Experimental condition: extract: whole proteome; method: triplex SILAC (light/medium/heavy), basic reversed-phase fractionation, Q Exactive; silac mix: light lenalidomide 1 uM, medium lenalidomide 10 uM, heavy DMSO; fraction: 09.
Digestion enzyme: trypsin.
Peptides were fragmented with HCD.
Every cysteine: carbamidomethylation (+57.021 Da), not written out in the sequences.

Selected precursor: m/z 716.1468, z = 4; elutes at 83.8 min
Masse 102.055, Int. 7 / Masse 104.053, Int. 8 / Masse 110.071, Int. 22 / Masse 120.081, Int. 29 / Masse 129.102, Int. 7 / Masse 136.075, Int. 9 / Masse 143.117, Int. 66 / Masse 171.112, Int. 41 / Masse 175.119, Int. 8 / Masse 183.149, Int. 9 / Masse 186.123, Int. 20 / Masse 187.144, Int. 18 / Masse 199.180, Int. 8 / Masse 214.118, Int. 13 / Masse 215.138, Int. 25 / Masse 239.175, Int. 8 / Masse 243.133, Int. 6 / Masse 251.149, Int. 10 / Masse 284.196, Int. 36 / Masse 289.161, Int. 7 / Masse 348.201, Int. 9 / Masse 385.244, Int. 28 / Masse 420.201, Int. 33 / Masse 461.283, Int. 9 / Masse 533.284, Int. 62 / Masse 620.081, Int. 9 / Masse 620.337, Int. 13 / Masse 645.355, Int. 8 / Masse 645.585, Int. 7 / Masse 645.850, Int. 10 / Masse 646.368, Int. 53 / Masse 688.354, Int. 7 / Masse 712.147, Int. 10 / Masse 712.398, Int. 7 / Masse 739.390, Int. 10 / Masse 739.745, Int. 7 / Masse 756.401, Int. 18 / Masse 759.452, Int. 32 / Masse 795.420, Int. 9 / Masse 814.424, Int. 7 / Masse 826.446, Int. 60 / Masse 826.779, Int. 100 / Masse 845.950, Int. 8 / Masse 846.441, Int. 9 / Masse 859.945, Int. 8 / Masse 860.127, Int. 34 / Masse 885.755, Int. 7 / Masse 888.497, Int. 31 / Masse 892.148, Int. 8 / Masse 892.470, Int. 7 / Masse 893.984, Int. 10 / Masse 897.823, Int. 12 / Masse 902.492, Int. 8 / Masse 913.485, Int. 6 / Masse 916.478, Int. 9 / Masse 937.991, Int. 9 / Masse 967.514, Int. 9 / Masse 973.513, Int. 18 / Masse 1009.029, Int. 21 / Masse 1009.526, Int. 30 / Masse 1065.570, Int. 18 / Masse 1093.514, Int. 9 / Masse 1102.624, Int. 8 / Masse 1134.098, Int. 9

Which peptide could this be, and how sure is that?
GLLTPLHLAAGNRDSKDTLELLLMNR, near certain

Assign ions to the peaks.
* 175.119 = y1
* 289.161 = y2
* 420.201 = y3
* 533.284 = y4
* 646.368 = y5
* 759.452 = y6
* 888.497 = y7
* 1102.624 = y9
* 937.991 = y16^2
* 973.513 = y17^2
* 1009.029 = y18^2
* 1065.570 = y19^2
* 1134.098 = y20^2
* 756.401 = y20^3
* 826.446 = y22^3
* 860.127 = y23^3
* 897.823 = y24^3
* 171.112 = b2
* 284.196 = b3
* 385.244 = b4
* 143.117 = a2
* 187.144 = int(LT-CO)
* 215.138 = int(LT)
* 243.133 = int(LE)
* 251.149 = int(LH)
* 348.201 = int(PLH)
* 461.283 = int(PLHL)
* 102.055 = imm(E)
* 104.053 = imm(M)
* 110.071 = imm(H)
* 826.779 = y22^3+i
* 1009.526 = y18^2+i

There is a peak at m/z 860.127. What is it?
What appears at m/z 860.127 is y23^3, namely the last 23 residues (TPLHLAAGNRDSKDTLELLLMNR), charge 3+.

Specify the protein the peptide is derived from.
Ankyrin repeat domain-containing protein 49 (ANKRD49, Q8WVL7), residues 173 to 198.

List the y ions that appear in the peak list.
y1, y2, y3, y4, y5, y6, y7, y9, y16, y17, y18, y19, y20, y22, y23 and y24.